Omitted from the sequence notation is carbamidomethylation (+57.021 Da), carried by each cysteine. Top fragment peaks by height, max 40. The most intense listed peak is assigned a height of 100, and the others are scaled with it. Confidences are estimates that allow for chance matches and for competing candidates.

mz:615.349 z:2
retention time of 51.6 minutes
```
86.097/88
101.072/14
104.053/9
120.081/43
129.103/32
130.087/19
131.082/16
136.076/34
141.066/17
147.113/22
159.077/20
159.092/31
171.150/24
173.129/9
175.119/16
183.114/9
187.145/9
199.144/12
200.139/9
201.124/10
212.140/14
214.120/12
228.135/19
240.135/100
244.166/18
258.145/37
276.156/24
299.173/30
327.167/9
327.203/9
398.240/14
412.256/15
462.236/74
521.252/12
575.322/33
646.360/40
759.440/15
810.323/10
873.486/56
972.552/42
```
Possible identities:
* GTVVNLAIWEK, 99%
Modifications: none; Theoretical neutral mass: 1228.6816 Da; Share of listed intensity explained: 82%; Cleavages seen: 9 of 10; Observed mass: 1228.683 Da; Residues the ladder does not order: G1-T2
Annotated peaks: 147.113 = y1 | 276.156 = y2 | 462.236 = y3 | 575.322 = y4 | 646.360 = y5 | 759.440 = y6 | 873.486 = y7 | 972.552 = y8 | 159.077 = b2 | 258.145 = b3 | 129.103 = y1-H2O | 130.087 = y1-NH3 | 141.066 = b2-H2O | 240.135 = b3-H2O | 131.082 = a2 | 171.150 = int(VV-CO) | 173.129 = int(TV-CO) | 183.114 = int(TV-H2O) | 199.144 = int(VV) | 200.139 = int(NL-CO) | 201.124 = int(TV) | 214.120 = int(VN) | 228.135 = int(NL) | 299.173 = int(NLA) | 327.203 = int(VNL) | 398.240 = int(VNLA) | 412.256 = int(NLAI) | 86.097 = immonium L/I | 159.092 = immonium W

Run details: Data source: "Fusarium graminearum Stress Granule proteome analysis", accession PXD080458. Derived from Fusarium graminearum. The sample: extract: stress granule-enriched fraction. Proteins were cut into peptides with trypsin. Instrument used: Q Exactive.